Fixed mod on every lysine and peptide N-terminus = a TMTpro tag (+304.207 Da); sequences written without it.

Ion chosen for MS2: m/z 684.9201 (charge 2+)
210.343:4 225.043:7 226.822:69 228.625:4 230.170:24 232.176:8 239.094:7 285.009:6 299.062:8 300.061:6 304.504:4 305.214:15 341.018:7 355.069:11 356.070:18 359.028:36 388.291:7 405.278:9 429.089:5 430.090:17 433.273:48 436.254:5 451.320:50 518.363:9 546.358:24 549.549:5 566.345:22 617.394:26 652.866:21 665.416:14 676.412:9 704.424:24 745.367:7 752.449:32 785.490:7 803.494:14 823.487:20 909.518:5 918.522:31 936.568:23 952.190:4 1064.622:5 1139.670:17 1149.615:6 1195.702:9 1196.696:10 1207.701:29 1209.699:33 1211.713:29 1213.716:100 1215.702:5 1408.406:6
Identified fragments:
305.214 whole tag
405.278 a1
433.273 b1
451.320 y1
518.363 a2
546.358 b2
566.345 y2
617.394 b3
665.416 y3
676.412 precursor-17^2+
704.424 b4
752.449 y4
785.490 b5-18
803.494 b5
823.487 y5
918.522 b6
936.568 y6
Best match: QLASVDK
Estimated confidence: confident, 99%
Modifications: only the fixed ones; Formula: C48[13C]14H107N11[15N]4O18; Precursor mass error: -1.0 ppm; Bond coverage: 6 of 6

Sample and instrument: Peptides were generated by digestion with trypsin. Recorded on Orbitrap Fusion Lumos.